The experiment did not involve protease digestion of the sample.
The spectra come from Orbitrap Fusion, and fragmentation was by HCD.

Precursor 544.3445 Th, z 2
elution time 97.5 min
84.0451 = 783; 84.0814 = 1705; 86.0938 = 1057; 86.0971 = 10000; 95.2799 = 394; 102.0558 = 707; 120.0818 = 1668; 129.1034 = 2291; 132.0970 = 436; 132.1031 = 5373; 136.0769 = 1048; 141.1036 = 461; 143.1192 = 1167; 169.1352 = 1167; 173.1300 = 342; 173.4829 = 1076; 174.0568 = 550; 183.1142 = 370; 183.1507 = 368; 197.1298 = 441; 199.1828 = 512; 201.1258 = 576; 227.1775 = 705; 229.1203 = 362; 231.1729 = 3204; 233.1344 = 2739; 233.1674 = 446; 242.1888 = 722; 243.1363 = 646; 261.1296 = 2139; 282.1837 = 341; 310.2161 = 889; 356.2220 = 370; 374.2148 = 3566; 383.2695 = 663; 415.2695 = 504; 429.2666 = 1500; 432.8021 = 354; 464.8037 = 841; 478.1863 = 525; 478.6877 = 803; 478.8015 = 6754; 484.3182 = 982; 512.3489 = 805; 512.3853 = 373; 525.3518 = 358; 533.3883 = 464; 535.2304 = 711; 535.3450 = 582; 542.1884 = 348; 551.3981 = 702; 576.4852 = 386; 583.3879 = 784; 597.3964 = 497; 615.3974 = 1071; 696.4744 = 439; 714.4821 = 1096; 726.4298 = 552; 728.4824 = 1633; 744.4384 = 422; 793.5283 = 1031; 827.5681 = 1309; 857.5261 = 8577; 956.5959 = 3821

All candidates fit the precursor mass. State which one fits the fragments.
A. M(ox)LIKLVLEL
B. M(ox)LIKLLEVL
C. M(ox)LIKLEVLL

B, that is, M(ox)LIKLLEVL.

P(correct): 99%
Ions assigned: 86.10 imm(L/I), 857.53 b7, 478.80 b8 2+, 132.10 y1, 956.60 b8, 374.21 b3, 231.17 y2, 233.13 a2, 261.13 b2, 84.08 imm(K-NH3), 728.48 b6, 429.27 b7 2+, 827.57 y7, 714.48 y6, 615.40 b5, 793.53 b7-CH4SO, 484.32 int KLLE, 310.22 b3-CH4SO, 512.35 precursor-CH4SO 2+, 84.05 imm(E-H2O), 242.19 int IK, 102.06 imm(E), 227.18 int LI, 551.40 b5-CH4SO, 243.14 int LE, 535.35 precursor-H2O 2+, 201.13 int EV-CO, 199.18 int LI-CO, 197.13 b2-CH4SO, 696.47 y6-H2O, 356.22 int LLE, 229.12 int EV